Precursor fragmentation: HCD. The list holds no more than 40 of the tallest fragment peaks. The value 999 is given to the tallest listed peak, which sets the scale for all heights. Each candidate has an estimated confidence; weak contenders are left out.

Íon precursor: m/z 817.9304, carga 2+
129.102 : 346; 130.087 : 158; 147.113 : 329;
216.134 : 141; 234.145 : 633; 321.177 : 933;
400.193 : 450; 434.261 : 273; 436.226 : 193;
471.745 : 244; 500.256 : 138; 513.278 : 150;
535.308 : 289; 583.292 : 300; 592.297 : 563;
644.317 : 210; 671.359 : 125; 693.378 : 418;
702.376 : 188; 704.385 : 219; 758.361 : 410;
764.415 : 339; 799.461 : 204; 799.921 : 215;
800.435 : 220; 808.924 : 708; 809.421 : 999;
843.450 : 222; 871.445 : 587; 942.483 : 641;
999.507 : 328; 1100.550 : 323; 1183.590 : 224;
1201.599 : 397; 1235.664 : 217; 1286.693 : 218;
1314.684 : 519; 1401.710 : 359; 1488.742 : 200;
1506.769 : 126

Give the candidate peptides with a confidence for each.
1) RQDLMNIAGTTLSSK | 0.99

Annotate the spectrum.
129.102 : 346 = y1-H2O; 130.087 : 158 = y1-NH3; 147.113 : 329 = y1;
216.134 : 141 = y2-H2O; 234.145 : 633 = y2; 321.177 : 933 = y3;
400.193 : 450 = b3; 434.261 : 273 = y4; 436.226 : 193 = b7 2+;
471.745 : 244 = b8 2+; 500.256 : 138 = b9 2+; 513.278 : 150 = b4;
535.308 : 289 = y5; 583.292 : 300 = ?; 592.297 : 563 = b11-H2O 2+;
644.317 : 210 = b5; 671.359 : 125 = ?; 693.378 : 418 = y7;
702.376 : 188 = ?; 704.385 : 219 = ?; 758.361 : 410 = b6;
764.415 : 339 = y8; 799.461 : 204 = ?; 799.921 : 215 = ?;
800.435 : 220 = ?; 808.924 : 708 = prec-H2O 2+; 809.421 : 999 = prec-NH3 2+;
843.450 : 222 = a7; 871.445 : 587 = b7; 942.483 : 641 = b8;
999.507 : 328 = b9; 1100.550 : 323 = b10; 1183.590 : 224 = b11-H2O;
1201.599 : 397 = b11; 1235.664 : 217 = y12; 1286.693 : 218 = a12;
1314.684 : 519 = b12; 1401.710 : 359 = b13; 1488.742 : 200 = b14;
1506.769 : 126 = ?

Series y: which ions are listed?
y1, y2, y3, y4, y5, y7, y8 and y12.

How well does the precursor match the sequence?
+0.3 ppm, based on a calculated m/z of 817.9302.

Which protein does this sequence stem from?
T-complex protein 1 subunit beta (CCT2, P78371), residues 156 to 170.